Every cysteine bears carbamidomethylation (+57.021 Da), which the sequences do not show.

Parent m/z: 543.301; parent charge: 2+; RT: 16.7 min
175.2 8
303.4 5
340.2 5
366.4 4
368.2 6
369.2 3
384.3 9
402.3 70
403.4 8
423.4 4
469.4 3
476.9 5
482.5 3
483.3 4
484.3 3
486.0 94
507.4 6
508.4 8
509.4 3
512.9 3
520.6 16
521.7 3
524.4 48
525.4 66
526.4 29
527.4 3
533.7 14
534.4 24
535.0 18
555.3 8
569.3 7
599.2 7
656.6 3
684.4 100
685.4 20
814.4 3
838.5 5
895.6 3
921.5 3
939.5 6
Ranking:
#1 DRIVAEPGTK, probability 99%
Calculated monoisotopic mass: 1084.5877 Da
Explained intensity: 56%
Backbone bonds with an ion: 7 of 9
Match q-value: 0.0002
Measured neutral mass: 1084.587 Da
Order not fixed by the main ion series: I3-V4, P7-G8
What each peak is:
b3-NH3 368.2
y4-H2O 384.3
y4 402.3
y4 isotope 403.4
b4 484.3
y9++ 486.0
precursor-H2O++ 534.4
b5 555.3
b6 684.4
b6 isotope 685.4
y8 814.4
b8 838.5
b9-H2O 921.5
b9 939.5

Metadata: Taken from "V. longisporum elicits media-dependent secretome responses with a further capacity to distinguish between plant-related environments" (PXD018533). The sample analysed here came from Verticillium longisporum. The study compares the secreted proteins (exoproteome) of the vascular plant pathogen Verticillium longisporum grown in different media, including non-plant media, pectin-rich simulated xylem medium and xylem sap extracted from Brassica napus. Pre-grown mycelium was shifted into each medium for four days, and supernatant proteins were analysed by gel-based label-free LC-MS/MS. Sample details: strain: Vl43; material: culture supernatant (exoproteome); medium: simulated xylem medium; time: 4 days in test medium after 4 days pre-culture. Digestion protease: trypsin. The fragmentation method was CID, and the measurements were made on LTQ Orbitrap Velos. MS2 resolution: low (0.5 m/z tolerance).